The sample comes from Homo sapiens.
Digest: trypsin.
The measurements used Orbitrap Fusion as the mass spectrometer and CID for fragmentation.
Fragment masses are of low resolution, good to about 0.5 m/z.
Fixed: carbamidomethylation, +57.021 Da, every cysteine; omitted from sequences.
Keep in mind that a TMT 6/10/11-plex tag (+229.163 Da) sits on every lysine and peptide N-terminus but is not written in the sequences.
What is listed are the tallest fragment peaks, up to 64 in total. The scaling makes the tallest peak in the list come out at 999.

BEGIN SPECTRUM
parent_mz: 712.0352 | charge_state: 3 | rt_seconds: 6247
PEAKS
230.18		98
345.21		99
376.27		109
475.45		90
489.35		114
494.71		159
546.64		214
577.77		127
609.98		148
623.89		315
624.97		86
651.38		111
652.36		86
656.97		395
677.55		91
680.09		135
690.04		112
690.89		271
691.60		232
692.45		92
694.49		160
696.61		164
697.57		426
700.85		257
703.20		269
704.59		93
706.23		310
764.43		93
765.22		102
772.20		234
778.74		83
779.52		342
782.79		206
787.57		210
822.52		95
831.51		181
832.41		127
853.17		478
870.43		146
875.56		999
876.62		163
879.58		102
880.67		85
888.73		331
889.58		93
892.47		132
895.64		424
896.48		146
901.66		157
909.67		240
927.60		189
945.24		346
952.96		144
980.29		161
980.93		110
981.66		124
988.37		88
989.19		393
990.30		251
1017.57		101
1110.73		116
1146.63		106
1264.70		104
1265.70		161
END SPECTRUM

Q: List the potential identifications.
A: DMQNNREETPLFLAAR
Assignment confidence: 0.99
Other candidates: none close

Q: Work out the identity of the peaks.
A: 345.21 = b1 | 623.89 = b8(2+) | 706.23 = precursor-H2O(3+) | 779.52 = b11(2+) | 787.57 = y7 | 853.17 = b12(2+) | 888.73 = y8 | 889.58 = y8 M+1 | 895.64 = y15(2+) | 909.67 = b13(2+) | 945.24 = b14(2+) | 980.93 = b15(2+) | 1017.57 = y9 | 1146.63 = y10

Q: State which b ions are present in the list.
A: b1, b8, b11, b12, b13, b14 and b15.

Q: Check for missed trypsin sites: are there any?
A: 1 altogether: after R6.